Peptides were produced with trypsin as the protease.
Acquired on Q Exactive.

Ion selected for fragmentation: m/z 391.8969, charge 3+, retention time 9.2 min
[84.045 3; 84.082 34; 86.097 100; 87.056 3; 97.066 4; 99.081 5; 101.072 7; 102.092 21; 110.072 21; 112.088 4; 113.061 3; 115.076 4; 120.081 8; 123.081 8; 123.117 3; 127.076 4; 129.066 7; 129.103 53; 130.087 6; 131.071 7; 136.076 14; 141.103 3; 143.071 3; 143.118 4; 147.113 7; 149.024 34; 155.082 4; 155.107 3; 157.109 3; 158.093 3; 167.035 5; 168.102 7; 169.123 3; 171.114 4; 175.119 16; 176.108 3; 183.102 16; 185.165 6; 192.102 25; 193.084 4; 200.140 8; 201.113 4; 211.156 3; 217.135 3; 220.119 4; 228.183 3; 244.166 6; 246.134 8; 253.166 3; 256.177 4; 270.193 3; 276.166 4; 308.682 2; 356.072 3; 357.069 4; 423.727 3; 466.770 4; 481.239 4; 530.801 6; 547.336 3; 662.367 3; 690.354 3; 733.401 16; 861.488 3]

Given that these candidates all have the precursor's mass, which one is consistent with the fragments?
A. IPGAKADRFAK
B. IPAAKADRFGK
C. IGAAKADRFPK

C fits best.

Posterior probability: 0.99
What each peak is:
immonium L/I: 86.097
y1-H2O: 129.103
immonium K-NH3: 84.082
y6: 733.401
immonium F: 120.081
y1: 147.113
y2: 244.166
y10²⁺: 530.801
y1-NH3: 130.087
b2: 171.114
a2: 143.118
y8²⁺: 466.770
immonium R-NH3: 112.088
y4: 547.336
y5: 662.367